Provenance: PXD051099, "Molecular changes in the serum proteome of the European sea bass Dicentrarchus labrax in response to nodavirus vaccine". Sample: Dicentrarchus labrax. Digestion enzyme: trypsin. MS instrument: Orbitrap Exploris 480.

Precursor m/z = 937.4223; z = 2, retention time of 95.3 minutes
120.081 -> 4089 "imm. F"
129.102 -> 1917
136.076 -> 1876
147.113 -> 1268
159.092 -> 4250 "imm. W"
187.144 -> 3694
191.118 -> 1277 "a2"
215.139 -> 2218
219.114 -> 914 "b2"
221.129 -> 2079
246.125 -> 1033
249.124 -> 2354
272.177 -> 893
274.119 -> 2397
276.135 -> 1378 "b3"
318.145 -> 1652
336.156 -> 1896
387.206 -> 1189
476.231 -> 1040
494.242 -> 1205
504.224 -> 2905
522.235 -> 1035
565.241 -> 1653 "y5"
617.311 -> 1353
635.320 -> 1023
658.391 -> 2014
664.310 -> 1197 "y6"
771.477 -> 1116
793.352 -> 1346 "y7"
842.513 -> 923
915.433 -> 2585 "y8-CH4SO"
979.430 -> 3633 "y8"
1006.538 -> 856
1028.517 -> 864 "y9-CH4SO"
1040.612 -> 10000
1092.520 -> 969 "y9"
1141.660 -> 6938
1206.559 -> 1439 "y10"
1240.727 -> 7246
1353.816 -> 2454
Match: AFGFNMNIWEVGM(+15.99)EGR (confidence 0.99)
Mods: oxidation on M13
Precursor mass error: +0.7 ppm
Matched intensity: 28%
Cleavages seen: 8 of 15
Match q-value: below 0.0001
Protein's organism: Dicentrarchus labrax
Precursor neutral mass: 1872.830 Da
Order not fixed by the main ion series: A1-F2, F4-M6, G12-R16
Apparently also in the isolation window: TFSWIVTPTALGQVNLK, charge 2, m/z 938.02; its peaks: 147.113 -> y1 | 249.124 -> b2 | 336.156 -> b3 | 522.235 -> b4 | 635.320 -> b5 | 658.391 -> y6 | 771.477 -> y7 | 842.513 -> y8 | 1040.612 -> y10 | 1141.660 -> y11 | 1240.727 -> y12 | 1353.816 -> y13